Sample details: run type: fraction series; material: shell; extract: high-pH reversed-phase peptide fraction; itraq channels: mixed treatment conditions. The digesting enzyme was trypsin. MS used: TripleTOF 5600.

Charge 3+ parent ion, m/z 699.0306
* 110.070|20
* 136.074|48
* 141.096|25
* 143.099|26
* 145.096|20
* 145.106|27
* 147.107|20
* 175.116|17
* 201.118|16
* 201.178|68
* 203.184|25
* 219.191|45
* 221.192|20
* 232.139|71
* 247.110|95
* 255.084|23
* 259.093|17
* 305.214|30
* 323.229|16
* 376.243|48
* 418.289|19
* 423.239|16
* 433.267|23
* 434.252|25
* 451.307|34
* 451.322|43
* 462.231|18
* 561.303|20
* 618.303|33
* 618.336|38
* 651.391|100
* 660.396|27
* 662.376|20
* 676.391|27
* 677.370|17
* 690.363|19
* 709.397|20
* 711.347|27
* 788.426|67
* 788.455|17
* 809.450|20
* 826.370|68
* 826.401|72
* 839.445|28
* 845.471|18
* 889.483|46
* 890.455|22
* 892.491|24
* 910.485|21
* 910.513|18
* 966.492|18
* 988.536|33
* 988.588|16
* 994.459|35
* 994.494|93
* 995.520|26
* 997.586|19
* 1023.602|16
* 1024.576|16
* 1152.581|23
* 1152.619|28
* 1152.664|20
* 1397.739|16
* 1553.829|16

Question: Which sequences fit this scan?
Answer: [+304.2054]-AGYDDPAIVTGIGTIDGR
Est. probability: 99%
Alternatives: none in contention

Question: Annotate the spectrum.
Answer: 136.074 immonium Y, 175.116 y1+, 232.139 y2+, 305.214 whole tag, 376.243 b1+, 433.267 b2+, 561.303 y5+, 788.426 y8+, 826.401 b5+, 889.483 y9+, 988.536 y10+, 994.494 b7+

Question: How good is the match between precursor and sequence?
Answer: Theoretical m/z 699.0373; mass error -9.6 ppm.

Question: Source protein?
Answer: acetyl-CoA carboxytransferase (accA1, E6Y6R8), residues 178 to 195 (shared; other genes: 1).